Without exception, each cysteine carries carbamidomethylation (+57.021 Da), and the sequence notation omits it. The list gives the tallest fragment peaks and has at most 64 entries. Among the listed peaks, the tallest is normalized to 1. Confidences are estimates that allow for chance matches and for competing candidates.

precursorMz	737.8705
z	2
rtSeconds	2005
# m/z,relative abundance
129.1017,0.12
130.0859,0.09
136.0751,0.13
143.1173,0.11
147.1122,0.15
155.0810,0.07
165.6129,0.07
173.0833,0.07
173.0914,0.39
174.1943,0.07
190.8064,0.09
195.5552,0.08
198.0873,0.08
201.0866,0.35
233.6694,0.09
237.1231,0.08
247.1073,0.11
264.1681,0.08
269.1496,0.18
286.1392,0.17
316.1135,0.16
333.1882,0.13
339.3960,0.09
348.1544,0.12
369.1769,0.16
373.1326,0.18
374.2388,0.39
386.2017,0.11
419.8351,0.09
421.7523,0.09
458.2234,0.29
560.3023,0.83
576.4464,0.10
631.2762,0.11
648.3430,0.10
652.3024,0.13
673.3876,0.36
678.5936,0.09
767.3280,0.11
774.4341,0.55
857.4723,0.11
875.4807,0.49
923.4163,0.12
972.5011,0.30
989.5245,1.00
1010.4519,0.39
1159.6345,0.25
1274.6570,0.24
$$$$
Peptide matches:
1. AEDGLNTTIGEGGIK	99%
Matched intensity: 64%
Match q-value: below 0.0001
From protein: ABC transporter related (Fjoh_1895, A5FIN6)
Fragment ions: [(129.1017, "y1-H2O"), (130.0859, "y1-NH3"), (147.1122, "y1"), (173.0914, "a2"), (201.0866, "b2"), (286.1392, "internal DGL"), (316.1135, "b3"), (373.1326, "b4"), (374.2388, "y4"), (386.2017, "internal GLNT"), (560.3023, "y6"), (673.3876, "y7"), (774.4341, "y8"), (857.4723, "y9-H2O"), (875.4807, "y9"), (972.5011, "y10-NH3"), (989.5245, "y10"), (1159.6345, "y12"), (1274.6570, "y13")]
Apparently also in the isolation window: YTTVSGVDGFDGTR (2+, m/z 737.84): y3 333.1882, y6 652.3024, y7 767.3280, y9 923.4163, y10 1010.4519

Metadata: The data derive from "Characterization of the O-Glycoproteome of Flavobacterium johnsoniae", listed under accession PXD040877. Organism(s): Flavobacterium johnsoniae UW101. Experimental condition: strain: UW101; extract: SDS-PAGE gel bands, trypsin digest. Peptides were generated by digestion with trypsin. Instrument = Orbitrap Fusion Lumos.